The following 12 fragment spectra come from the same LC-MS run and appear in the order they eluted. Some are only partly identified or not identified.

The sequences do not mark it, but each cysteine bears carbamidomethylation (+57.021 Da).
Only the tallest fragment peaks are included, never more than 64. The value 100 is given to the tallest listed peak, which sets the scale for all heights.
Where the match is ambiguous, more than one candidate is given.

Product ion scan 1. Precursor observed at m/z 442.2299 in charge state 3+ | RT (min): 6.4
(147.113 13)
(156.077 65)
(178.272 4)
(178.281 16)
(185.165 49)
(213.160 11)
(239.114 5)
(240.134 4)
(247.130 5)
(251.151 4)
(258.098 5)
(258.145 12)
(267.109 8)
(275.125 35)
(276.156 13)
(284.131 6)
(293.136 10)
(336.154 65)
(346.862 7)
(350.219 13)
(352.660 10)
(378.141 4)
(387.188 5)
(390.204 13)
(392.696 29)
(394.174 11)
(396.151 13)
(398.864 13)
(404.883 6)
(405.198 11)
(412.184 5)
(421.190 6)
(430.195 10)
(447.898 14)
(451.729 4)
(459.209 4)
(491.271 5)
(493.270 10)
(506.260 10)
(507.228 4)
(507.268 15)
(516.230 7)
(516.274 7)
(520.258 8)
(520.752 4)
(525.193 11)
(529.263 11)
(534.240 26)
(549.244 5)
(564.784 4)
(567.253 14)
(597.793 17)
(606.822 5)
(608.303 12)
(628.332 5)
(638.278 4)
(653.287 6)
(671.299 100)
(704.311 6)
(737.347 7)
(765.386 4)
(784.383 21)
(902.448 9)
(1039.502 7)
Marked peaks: y_1+ at 156.077; y_2-H2O+ at 275.125; y_4++ at 284.131; y_2+ at 293.136; y_5++ at 352.660; y_3-H2O+ at 412.184; y_6++ at 421.190; y_3+ at 430.195; y_4-H2O+ at 549.244; y_4+ at 567.253; y_9-NH3++ at 597.793; y_5+ at 704.311
Candidate: LEIKHHHHHH
P(correct): 0.95
Also possible: none found
Modifications: none | Matched intensity: 22% | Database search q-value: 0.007 | Precursor neutral mass: 1323.668 Da
Looks chimeric with: VLHEEEK (2+, m/z 442.23): y_1+ at 147.113; b_2+ at 213.160; y_2+ at 276.156; b_3+ at 350.219; y_3+ at 405.198; y_4+ at 534.240; b_5+ at 608.303; y_5+ at 671.299; b_6+ at 737.347; y_6+ at 784.383

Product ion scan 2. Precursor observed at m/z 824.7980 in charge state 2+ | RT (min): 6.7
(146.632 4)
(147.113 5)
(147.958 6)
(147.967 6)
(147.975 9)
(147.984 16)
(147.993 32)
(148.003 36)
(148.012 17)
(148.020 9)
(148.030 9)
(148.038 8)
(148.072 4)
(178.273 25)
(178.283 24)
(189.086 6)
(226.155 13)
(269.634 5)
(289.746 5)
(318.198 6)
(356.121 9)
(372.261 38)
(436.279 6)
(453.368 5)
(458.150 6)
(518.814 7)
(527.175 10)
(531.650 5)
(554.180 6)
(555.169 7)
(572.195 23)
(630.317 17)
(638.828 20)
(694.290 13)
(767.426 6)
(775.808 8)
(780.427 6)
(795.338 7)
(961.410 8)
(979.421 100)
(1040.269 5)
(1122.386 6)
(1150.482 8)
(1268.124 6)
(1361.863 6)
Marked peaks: none
Candidate: none found
Precursor neutral mass: 1647.581 Da

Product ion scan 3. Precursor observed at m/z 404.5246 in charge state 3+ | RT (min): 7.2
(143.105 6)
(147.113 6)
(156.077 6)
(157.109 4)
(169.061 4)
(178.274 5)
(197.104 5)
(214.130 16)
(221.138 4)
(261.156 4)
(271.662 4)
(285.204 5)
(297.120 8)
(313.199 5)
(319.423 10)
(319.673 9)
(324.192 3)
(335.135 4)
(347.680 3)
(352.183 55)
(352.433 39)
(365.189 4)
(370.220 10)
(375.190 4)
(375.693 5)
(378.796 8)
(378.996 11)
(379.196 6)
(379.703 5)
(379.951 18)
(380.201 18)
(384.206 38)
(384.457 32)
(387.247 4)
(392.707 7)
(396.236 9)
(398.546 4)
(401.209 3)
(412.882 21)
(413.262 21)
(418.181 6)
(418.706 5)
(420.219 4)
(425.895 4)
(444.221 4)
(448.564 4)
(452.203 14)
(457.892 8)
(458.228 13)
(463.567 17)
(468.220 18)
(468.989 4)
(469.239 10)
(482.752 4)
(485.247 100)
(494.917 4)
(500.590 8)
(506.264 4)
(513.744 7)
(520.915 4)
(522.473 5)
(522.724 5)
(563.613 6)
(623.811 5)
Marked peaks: y_1+ at 147.113; b_2+ at 169.061; y_2+ at 261.156; b_3+ at 297.120; y_5-NH3++ at 319.673; y_6++ at 392.707; y_7++ at 458.228; y_8-NH3++ at 513.744
Candidate: [Gln->pyro-Glu]-QGQMERTHNK
P(correct): 0.90
Also possible: none found
Modifications: cyclisation to pyroglutamate on the N-terminus | Matched intensity: 8% | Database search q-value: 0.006 | Precursor neutral mass: 1210.552 Da

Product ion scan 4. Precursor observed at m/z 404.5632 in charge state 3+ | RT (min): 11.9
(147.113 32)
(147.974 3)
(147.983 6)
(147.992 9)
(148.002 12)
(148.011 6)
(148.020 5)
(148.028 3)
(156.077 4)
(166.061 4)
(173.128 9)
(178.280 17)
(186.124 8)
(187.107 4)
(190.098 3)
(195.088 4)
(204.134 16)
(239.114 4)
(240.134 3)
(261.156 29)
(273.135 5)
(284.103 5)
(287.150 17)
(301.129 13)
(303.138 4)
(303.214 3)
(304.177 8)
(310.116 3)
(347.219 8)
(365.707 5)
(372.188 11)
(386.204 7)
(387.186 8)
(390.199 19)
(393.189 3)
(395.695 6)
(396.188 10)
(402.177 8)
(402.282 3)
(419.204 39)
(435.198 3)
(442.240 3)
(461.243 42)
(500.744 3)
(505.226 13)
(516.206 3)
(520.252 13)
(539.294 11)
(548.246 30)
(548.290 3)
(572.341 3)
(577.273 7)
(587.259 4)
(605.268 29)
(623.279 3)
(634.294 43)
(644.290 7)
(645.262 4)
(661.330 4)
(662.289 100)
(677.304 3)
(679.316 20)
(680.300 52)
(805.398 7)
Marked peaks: none
Candidate: no reliable match
Precursor neutral mass: 1210.668 Da

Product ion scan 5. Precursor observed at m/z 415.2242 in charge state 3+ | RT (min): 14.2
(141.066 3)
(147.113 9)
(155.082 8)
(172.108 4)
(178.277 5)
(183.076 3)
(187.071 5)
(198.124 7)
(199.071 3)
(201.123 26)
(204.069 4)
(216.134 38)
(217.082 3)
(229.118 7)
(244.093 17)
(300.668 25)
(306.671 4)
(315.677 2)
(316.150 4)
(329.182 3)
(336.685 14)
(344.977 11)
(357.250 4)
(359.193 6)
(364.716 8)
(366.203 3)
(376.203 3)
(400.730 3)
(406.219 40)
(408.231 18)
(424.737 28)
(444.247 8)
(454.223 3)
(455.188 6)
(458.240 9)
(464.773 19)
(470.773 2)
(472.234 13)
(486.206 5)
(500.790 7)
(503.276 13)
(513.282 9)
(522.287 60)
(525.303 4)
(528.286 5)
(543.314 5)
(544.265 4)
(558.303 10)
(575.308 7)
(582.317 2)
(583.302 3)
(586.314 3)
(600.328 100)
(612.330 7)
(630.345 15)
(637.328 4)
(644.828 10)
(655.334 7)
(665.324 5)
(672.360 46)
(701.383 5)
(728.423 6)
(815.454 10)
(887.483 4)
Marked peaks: none
Candidate: unassigned
Precursor neutral mass: 1242.651 Da

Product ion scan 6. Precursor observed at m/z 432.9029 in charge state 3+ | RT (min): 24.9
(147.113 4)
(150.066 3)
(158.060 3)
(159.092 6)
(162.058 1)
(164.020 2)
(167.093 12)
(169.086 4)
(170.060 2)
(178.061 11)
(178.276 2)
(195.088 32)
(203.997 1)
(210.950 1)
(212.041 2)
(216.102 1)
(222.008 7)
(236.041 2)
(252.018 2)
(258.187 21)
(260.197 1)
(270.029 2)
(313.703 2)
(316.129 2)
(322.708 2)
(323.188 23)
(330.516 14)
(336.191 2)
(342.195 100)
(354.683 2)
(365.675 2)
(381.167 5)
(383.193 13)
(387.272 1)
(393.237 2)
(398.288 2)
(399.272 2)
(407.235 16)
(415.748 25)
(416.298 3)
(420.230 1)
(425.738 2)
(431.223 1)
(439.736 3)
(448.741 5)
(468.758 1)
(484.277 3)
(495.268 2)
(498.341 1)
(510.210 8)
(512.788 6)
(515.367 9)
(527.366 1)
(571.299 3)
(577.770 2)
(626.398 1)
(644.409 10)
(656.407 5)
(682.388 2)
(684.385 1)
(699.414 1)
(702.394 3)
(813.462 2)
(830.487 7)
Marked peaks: none
Candidate: unknown
Precursor neutral mass: 1295.687 Da

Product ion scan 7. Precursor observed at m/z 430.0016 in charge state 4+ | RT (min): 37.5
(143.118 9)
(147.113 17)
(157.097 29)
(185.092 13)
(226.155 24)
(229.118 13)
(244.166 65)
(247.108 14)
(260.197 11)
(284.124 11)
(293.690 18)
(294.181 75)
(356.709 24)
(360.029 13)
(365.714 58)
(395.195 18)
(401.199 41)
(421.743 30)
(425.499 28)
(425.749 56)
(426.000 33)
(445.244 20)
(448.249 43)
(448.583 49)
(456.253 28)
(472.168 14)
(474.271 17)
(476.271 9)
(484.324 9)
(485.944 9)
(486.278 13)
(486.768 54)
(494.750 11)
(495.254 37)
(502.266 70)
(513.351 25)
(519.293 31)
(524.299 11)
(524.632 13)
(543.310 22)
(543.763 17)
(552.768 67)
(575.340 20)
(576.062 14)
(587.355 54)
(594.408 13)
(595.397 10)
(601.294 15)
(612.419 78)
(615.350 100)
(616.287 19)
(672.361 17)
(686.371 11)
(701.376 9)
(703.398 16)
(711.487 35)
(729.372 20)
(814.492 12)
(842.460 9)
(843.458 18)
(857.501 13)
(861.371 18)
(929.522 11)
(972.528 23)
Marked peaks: none
Candidate: none found
Precursor neutral mass: 1715.977 Da

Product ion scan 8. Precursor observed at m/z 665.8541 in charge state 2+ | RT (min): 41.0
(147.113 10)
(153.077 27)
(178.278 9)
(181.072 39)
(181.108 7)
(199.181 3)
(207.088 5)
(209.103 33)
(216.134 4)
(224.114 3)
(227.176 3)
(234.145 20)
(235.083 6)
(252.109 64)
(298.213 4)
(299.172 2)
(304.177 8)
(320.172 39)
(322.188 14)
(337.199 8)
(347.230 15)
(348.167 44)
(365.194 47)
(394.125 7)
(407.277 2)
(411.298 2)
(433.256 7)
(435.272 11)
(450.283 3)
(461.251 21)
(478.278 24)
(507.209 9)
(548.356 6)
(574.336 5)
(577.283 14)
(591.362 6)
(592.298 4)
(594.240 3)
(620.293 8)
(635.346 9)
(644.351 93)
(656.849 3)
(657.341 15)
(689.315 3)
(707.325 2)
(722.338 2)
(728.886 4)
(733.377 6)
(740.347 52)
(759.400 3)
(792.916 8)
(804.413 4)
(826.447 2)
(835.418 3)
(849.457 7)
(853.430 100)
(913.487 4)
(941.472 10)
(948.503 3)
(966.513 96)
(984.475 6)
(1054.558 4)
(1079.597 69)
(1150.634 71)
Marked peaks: none
Candidate: no confident match
Precursor neutral mass: 1329.694 Da

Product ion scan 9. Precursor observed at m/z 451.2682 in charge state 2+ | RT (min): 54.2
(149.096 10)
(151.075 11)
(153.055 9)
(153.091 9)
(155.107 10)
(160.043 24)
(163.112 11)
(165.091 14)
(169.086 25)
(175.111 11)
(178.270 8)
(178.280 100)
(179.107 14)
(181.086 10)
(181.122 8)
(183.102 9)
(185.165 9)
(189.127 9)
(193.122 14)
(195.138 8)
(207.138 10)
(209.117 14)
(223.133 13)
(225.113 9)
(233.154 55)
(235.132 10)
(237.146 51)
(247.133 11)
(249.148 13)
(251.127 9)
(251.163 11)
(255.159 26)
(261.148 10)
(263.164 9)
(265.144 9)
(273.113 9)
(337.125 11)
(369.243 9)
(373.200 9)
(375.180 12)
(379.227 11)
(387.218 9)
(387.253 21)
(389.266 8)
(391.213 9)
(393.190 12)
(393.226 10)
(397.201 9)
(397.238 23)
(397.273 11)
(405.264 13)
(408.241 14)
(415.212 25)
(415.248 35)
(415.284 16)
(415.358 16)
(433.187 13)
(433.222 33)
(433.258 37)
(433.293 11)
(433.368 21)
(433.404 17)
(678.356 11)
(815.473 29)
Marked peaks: none
Candidate: no peptide assigned
Precursor neutral mass: 900.522 Da

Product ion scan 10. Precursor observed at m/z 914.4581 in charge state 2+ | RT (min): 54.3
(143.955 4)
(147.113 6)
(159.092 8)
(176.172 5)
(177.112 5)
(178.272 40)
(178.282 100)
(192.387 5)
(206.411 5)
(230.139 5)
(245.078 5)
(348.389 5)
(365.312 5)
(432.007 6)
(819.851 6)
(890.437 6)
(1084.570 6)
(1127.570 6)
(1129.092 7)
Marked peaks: none
Candidate: unassigned
Precursor neutral mass: 1826.902 Da

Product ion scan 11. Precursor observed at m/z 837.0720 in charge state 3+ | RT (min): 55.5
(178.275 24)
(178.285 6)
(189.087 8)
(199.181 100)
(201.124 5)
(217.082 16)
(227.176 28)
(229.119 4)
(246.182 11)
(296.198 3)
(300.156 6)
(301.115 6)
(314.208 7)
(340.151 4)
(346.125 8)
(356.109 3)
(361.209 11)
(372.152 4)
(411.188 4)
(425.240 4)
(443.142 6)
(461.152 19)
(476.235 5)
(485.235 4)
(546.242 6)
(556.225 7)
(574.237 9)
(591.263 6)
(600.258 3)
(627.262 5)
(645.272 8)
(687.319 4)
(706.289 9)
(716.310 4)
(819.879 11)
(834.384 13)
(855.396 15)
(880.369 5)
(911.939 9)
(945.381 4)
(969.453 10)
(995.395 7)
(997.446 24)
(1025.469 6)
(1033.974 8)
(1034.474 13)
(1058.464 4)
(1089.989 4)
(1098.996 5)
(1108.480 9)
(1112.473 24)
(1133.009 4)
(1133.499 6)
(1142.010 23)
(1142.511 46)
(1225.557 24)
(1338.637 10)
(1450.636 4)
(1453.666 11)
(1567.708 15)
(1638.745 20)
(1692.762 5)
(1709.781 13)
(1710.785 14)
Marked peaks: none
Candidate: unknown
Precursor neutral mass: 2508.194 Da

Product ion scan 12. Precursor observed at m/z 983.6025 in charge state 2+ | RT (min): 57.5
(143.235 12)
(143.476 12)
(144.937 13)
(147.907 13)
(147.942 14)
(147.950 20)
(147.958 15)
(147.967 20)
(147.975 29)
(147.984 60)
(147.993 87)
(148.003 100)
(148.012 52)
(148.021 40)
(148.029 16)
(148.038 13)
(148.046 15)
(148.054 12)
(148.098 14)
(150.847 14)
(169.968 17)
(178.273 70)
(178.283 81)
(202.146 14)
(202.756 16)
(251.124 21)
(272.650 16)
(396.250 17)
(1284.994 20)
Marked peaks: none
Candidate: no reliable match
Precursor neutral mass: 1965.190 Da

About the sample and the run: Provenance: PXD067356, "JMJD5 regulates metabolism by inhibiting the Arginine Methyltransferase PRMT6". The study's record names Homo sapiens and Mus musculus. Sample details: genotype: JMJD5 wild type. Proteins were digested with trypsin. Instrument: Orbitrap Fusion Lumos, HCD.